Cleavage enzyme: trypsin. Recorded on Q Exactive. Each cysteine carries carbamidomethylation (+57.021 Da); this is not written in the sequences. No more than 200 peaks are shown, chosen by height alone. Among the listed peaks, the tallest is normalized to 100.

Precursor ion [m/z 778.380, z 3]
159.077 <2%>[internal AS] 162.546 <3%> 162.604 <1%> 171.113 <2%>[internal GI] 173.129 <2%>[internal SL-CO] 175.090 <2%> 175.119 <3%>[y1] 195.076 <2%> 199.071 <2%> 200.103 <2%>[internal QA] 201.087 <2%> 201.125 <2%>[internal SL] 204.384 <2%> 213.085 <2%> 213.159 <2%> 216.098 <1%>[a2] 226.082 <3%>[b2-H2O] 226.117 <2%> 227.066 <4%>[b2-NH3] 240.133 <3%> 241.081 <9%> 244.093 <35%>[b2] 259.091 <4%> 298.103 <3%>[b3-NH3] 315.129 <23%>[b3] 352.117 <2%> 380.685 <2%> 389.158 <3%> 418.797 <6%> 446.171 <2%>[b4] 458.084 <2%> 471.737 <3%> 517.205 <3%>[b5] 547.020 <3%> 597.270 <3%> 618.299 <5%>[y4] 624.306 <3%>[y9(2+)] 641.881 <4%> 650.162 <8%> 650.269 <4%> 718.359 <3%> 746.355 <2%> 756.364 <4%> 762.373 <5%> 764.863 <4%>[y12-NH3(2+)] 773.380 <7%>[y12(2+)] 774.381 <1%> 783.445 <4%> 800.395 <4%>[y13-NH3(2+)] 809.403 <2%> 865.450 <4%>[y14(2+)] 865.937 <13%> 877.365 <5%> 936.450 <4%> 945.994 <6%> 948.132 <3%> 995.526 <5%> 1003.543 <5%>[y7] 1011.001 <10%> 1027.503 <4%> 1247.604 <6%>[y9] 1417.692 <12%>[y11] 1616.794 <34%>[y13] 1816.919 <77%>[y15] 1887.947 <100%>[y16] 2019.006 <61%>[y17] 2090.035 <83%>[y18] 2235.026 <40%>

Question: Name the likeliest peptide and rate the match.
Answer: {"DQAMASLAQGIEDEKKEQWR": "confident"}